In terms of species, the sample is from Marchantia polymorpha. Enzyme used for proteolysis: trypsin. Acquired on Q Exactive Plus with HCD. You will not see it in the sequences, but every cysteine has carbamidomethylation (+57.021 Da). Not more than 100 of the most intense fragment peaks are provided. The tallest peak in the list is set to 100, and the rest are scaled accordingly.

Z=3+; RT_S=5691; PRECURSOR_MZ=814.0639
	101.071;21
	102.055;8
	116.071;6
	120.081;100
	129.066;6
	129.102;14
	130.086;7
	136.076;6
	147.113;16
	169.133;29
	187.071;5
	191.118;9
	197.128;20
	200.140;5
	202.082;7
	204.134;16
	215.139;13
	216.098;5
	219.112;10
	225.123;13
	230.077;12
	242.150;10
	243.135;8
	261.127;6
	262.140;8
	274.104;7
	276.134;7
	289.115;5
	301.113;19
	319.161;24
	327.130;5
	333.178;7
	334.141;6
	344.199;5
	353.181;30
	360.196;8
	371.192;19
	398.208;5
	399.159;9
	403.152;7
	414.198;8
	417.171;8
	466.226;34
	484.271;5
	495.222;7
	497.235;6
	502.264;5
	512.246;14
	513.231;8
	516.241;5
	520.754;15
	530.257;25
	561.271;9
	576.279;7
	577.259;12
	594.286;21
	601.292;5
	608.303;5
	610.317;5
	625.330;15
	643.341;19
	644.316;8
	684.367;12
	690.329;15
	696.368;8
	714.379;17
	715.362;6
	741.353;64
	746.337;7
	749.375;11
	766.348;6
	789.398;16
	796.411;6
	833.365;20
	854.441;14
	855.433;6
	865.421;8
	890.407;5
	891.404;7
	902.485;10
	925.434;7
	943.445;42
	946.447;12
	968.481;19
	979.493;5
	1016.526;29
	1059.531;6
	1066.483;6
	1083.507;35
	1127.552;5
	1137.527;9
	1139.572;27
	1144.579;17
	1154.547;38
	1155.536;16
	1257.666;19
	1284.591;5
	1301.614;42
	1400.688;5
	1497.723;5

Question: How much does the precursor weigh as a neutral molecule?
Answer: Computed: 2439.170 Da. Method: (m/z − 1.00728) × 3.

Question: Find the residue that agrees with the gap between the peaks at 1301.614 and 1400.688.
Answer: Gap: 99.074 | Match: valine (V) | Residue mass: 99.068

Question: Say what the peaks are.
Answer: 147.113 y1; 262.140 y2; 319.161 y3; 466.226 y4; 594.286 y5; 741.353 y6; 854.441 y7; 968.481 y8; 1083.507 y9; 1154.547 y10; 1301.614 y11; 1400.688 y12; 1497.723 y13; 749.375 y13^2; 202.082 b3; 289.115 b4; 417.171 b5; 530.257 b6; 643.341 b7; 714.379 b8; 943.445 b11; 1139.572 b13; 129.102 y1-18; 130.086 y1-17; 576.279 y5-18; 577.259 y5-17; 1066.483 y9-17; 1137.527 y10-17; 1284.591 y11-17; 890.407 y17-18^2; 399.159 b5-18; 512.246 b6-18; 513.231 b6-17; 625.330 b7-18; 696.368 b8-18; 925.434 b11-18; 502.264 a6; 129.066 internal AG; 169.133 internal PV-28; 187.071 internal AD; 191.118 internal FA-28; 197.128 internal PV; 216.098 internal SQ; 219.112 internal FA; 230.077 internal DN; 242.150 internal QL; 276.134 internal FQ; 301.113 internal ADN; 327.130 internal GGDP; 334.141 internal FAD; 344.199 internal PVF; 414.198 internal ADNL; 101.071 imm Q; 120.081 imm F

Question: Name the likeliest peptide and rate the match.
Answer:
  SGGSQLLAGGDPVFADNLFQFGDK 99%
Likely interfering peptide: ELQLQNLVEDLEGK, charge 2, m/z 814.43; its peaks: 204.134 y2; 243.135 b2; 333.178 y3; 371.192 b3; 690.329 y6; 789.398 y7; 902.485 y8; 1016.526 y9; 1144.579 y10; 1257.666 y11